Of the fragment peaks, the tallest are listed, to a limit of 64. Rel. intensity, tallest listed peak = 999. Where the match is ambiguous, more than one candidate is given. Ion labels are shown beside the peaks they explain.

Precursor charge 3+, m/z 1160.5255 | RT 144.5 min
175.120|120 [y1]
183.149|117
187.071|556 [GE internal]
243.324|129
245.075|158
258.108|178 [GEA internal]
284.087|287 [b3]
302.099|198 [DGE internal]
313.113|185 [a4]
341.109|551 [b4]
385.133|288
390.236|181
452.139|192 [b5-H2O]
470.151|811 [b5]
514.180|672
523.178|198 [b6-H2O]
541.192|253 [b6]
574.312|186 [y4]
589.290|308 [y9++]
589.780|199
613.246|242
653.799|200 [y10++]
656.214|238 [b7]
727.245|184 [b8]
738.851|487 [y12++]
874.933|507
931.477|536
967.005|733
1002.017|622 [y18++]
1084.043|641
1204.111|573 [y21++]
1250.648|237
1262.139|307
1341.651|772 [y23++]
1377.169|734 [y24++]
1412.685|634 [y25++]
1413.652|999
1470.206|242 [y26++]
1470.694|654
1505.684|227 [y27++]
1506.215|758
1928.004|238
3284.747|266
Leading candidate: (-17.03)-QGDGEADAAC(+57.02)DQLYAALSAIGLEPLYDDRNER (confidence 90%)
PTMs: cyclisation to pyroglutamate on the N-terminus and carbamidomethylation on C10; Elemental formula: C146H223N41O56S; Calculated mass: 3478.5583 Da; Precursor error: -1.0 ppm; Share of listed intensity explained: 53%; Cleavages seen: 14 of 31; Protein match: Proline--tRNA ligase (proS, Q5LUD3); Taxon: Ruegeria pomeroyi; Precursor neutral mass: 3478.555 Da; Residues the ladder does not order: Q1-D3, C10-D11, Q12-Y14, A15-I20, G21-L22, P24-D28, R29-E31

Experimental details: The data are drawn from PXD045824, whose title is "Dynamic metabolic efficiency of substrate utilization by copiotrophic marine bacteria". Species listed for the study: Alteromonas macleodii and Ruegeria pomeroyi DSS-3. Sample details: strain: DSS-3; material: cells; medium: acetate. The digest was prepared with trypsin. The peptides were measured on Orbitrap Fusion.